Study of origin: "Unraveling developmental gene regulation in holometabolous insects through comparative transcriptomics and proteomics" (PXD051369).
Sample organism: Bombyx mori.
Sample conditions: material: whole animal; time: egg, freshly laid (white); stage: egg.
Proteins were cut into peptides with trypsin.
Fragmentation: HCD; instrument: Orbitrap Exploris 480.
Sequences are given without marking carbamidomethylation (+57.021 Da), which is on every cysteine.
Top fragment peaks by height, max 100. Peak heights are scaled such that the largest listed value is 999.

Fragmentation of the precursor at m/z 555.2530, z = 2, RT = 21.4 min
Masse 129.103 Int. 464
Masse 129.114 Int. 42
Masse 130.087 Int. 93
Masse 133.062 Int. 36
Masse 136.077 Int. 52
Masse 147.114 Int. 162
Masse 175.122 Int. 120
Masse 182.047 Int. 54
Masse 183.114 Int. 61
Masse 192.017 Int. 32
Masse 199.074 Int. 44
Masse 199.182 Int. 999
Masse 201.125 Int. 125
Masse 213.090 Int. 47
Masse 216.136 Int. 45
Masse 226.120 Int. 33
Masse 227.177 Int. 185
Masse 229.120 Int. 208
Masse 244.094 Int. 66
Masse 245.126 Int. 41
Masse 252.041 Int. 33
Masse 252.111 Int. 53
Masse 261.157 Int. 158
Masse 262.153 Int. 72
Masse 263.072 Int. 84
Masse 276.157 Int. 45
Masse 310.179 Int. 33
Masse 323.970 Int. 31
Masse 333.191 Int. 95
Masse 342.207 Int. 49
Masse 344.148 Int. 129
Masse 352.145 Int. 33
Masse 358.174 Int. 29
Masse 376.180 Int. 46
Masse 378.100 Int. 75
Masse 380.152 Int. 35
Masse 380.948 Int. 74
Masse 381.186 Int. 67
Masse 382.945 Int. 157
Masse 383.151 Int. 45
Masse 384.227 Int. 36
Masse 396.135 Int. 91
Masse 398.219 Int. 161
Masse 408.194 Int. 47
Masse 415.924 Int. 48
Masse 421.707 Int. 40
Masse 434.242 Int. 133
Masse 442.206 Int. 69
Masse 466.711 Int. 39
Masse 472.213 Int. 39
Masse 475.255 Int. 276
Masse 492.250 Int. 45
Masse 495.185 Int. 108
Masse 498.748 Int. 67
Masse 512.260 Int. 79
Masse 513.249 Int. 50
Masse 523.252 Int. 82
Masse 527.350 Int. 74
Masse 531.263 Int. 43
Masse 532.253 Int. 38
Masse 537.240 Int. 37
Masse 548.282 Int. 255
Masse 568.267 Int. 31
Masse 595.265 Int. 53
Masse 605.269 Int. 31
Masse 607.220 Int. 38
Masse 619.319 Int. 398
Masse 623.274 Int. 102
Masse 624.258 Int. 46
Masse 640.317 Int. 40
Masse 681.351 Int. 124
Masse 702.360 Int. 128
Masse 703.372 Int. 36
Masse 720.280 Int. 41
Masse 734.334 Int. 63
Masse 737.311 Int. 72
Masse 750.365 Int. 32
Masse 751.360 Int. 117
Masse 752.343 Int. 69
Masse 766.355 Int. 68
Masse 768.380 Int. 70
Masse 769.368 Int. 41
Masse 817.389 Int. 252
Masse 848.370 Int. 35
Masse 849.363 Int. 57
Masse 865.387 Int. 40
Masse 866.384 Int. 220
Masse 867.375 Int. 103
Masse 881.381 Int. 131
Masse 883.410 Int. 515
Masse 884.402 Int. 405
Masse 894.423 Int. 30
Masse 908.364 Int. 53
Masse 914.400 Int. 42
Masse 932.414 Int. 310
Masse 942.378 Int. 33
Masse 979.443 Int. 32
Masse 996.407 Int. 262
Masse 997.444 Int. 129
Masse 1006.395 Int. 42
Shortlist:
#1 IDDM(+15.99)ANTASR [firm, 99%]
PTMs: oxidation on M4 | Chemical formula: C42H72N14O19S | Mass error: +8.6 ppm | Intensity explained: 28% | Backbone bonds with an ion: 9 of 9 | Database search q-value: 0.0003 | Protein match: Receptor expression-enhancing protein (693111, Q2F5K7) | Protein positions: 156-165 | Taxon: Bombyx mori
Fragment matches: imm R = 129.114, y1 = 175.122, a2 = 201.125, b2 = 229.120, y2-NH3 = 245.126, y2 = 262.153, y3 = 333.191, b3 = 344.148, y4 = 434.242, parent-CH4SO(2+) = 523.252, y5-NH3 = 531.263, y5 = 548.282, y6 = 619.319, y7-CH4SO = 702.360, y7 = 766.355, y8-CH4SO = 817.389, y8 = 881.381, y9-CH4SO = 932.414, y9 = 996.407
Apparently also in the isolation window: LIDQQNHNK/2 at m/z 555.29, with y1 = 147.114, b2 = 227.177, y2 = 261.157, b3 = 342.207, y3 = 398.219, y4 = 512.260, y5 = 640.317, y6 = 768.380, y7 = 883.410